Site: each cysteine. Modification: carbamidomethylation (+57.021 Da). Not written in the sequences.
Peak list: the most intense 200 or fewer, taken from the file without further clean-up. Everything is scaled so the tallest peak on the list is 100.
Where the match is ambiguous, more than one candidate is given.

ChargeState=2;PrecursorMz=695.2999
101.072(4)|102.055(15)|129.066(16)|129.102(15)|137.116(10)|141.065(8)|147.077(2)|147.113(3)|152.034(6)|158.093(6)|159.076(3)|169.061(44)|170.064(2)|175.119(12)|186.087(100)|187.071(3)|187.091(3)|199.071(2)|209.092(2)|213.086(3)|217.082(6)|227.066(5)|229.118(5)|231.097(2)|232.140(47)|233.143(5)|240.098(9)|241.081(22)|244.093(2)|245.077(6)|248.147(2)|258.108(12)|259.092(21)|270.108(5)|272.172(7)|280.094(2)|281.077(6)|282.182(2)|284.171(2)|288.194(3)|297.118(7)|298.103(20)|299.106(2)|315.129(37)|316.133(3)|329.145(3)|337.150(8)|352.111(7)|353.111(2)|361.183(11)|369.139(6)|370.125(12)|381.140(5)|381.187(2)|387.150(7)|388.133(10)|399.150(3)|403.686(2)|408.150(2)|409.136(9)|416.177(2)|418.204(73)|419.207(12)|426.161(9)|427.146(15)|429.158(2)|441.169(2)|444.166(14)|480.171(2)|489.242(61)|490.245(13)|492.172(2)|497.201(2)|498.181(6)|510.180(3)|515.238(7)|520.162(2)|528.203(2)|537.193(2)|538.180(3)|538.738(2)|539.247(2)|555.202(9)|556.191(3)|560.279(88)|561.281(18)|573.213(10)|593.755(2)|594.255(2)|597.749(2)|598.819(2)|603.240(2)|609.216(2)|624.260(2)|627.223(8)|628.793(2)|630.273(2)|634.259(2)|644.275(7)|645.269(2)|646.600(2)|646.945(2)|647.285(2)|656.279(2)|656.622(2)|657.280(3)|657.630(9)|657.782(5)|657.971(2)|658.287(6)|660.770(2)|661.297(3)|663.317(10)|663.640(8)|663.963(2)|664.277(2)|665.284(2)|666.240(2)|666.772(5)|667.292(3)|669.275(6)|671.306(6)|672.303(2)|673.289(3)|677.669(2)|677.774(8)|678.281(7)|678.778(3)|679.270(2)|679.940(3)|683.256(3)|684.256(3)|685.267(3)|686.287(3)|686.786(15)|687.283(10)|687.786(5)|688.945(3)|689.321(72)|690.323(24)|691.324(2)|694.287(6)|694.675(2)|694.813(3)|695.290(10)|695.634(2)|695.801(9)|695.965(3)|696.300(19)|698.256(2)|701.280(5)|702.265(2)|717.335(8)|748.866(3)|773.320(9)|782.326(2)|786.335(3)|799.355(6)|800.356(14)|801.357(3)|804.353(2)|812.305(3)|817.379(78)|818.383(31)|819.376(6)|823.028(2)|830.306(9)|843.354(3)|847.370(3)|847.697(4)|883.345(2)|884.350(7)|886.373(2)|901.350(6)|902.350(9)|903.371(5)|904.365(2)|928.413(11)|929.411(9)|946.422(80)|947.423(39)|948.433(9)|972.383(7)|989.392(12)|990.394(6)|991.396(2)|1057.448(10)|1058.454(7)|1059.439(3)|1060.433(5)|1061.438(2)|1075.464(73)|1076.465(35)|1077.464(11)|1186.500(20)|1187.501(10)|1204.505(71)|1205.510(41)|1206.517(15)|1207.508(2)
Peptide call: GQEEEQEAAGEGR [confident, 99%]
Mods: none
Theoretical neutral mass: 1388.5804 Da
Precursor error: +3.5 ppm
Explained intensity: 75%
Protein match: Golgi membrane protein 1 (GOLM1, Q8NBJ4)
Residues the ladder does not order: G1-Q2
Explained peaks: 101.07 (imm(Q)); 102.06 (imm(E)); 129.07 (int. AG); 158.09 (a2); 159.08 (int. GE-CO); 169.06 (b2-NH3); 170.06 (b2-NH3 M+1); 175.12 (y1); 186.09 (b2); 187.07 (int. GE); 187.09 (b2 M+1); 231.10 (int. EE-CO); 232.14 (y2); 233.14 (y2 M+1); 240.10 (int. QE-H2O); 241.08 (int. EE-H2O); 244.09 (int. GEG); 258.11 (int. QE); 259.09 (int. EE); 297.12 (b3-H2O); 298.10 (b3-NH3); 299.11 (b3-NH3 M+1); 315.13 (b3); 316.13 (b3 M+1); 329.15 (int. QEA); 361.18 (y3); 369.14 (int. QEE-H2O); 370.13 (int. EEE-H2O); 387.15 (int. QEE); 388.13 (int. EEE); 418.20 (y4); 419.21 (y4 M+1); 426.16 (b4-H2O); 427.15 (b4-NH3); 489.24 (y5); 490.25 (y5 M+1); 555.20 (b5-H2O); 556.19 (b5-NH3); 560.28 (y6); 561.28 (y6 M+1); 573.21 (b5); 593.76 (y11-H2O++); 594.26 (y11-H2O++ M+1); 657.78 (y12-H2O++); 658.29 (y12-H2O++ M+1); 671.31 (y7-H2O); 672.30 (y7-H2O M+1); 683.26 (b6-H2O); 686.29 (precursor-H2O++); 686.79 (precursor-NH3++); 687.28 (precursor-NH3++ M+1); 687.79 (precursor-NH3++ M+2); 689.32 (y7); 690.32 (y7 M+1); 691.32 (y7 M+2); 701.28 (b6); 800.36 (y8-NH3); 801.36 (y8-NH3 M+1); 812.31 (b7-H2O); 817.38 (y8); 818.38 (y8 M+1); 883.35 (b8-H2O); 901.35 (b8); 928.41 (y9-H2O); 929.41 (y9-H2O M+1); 946.42 (y9); 947.42 (y9 M+1); 948.43 (y9 M+2); 972.38 (b9); 1057.45 (y10-H2O); 1058.45 (y10-H2O M+1); 1075.46 (y10); 1076.47 (y10 M+1); 1077.46 (y10 M+2); 1186.50 (y11-H2O); 1187.50 (y11-H2O M+1); 1204.51 (y11); 1205.51 (y11 M+1); 1206.52 (y11 M+2)

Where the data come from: This sample is of Homo sapiens origin. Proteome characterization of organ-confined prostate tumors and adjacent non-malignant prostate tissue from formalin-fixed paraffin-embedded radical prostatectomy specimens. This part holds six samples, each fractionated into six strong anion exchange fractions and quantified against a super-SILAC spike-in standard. Conditions of this sample: material: prostate tissue, FFPE radical prostatectomy; extract: whole cell protein extract, FASP digest; method: super-SILAC spike-in, SAX fractionation, Q Exactive. Fragmentation | HCD.